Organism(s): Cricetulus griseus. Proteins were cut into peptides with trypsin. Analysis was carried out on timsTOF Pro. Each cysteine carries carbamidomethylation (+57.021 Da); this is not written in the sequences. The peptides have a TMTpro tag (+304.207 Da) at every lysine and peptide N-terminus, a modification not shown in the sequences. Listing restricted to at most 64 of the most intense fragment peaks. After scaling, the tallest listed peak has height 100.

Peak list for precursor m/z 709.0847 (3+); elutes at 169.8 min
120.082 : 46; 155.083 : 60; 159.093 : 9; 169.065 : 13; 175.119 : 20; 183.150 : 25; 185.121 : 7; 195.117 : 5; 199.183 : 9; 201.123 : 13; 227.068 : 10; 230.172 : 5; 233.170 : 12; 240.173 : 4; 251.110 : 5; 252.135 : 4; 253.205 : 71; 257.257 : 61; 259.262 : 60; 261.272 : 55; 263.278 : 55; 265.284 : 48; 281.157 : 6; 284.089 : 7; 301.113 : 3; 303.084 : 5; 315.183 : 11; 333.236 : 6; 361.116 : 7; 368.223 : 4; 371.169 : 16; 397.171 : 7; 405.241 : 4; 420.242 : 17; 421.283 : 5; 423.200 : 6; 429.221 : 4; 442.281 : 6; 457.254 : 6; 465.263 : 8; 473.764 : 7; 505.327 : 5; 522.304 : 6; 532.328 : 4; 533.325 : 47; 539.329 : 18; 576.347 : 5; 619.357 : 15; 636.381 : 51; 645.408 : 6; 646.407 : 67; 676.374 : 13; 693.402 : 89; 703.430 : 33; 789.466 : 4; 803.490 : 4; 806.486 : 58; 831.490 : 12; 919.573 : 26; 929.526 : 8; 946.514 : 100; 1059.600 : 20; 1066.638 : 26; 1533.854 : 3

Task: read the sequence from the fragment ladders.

The precursor at m/z 709.0847, charge 3+, has a neutral mass of 2124.232 Da.

y series | from C-terminus | start H2O + H+ (19.018):
y1 175.119: +156.101 = R
y? 442.281: +267.162 = an unassigned stretch
y? 539.329: +97.048 = P
y? 636.381: +97.052 = P
y? 693.402: +57.021 = G
y? 806.486: +113.084 = L/I
y? 919.573: +113.087 = L/I
y? 1066.638: +147.065 = F
MH+ minus the last y ion: 1058.60 = an unassigned stretch

b series, N-terminal residue first, counted from a proton (1.007):
b1 420.242: +419.235 = D with the terminal +304.21
b2 533.325: +113.083 = L/I
b3 646.407: +113.082 = L/I
b4 703.430: +57.023 = G
b5 831.490: +128.060 = Q
b6 946.514: +115.024 = D
b7 1059.600: +113.086 = L/I

Reading, N- to C-terminus: DLLGQDLFLLGPP<gap 267.162>R (unresolved stretches are given as masses). Each L may be isoleucine.

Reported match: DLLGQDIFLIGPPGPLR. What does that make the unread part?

Gap 267.162 -> GPL (267.158)
The peptide's calculated mass is 2124.227 Da.

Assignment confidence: secure
Peaks accounted for:
imm. F: 120.082
internal-GP: 155.083
y1: 175.119
internal-GPP: 252.135
internal-GQD: 301.113
b1: 420.242
y4: 442.281
a2: 505.327
y5-NH3: 522.304
b2: 533.325
y5: 539.329
y6-NH3: 619.357
y6: 636.381
b3: 646.407
y7-NH3: 676.374
y7: 693.402
b4: 703.430
y8-NH3: 789.466
a5: 803.490
y8: 806.486
b5: 831.490
y9: 919.573
b6: 946.514
b7: 1059.600
y10: 1066.638